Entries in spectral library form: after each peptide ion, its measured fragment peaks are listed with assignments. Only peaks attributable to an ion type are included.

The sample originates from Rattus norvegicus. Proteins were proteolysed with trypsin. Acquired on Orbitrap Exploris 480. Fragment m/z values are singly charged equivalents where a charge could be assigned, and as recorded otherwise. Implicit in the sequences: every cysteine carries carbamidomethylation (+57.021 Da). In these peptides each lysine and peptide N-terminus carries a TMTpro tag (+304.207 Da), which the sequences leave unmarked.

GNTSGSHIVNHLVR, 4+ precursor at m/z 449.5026
110.071 100 H immonium
175.118 23 y1
223.154 8 internal-HI-CO
251.150 8 internal-HI
274.187 13 y2
282.119 16 internal-GSH
305.213 23 cleaved tag
362.234 28 b1
387.270 21 y3
476.277 34 b2
494.294 13 y8++
621.344 7 y5-NH3
638.372 20 y5
737.439 58 y6
850.523 14 y7
P(correct): 0.99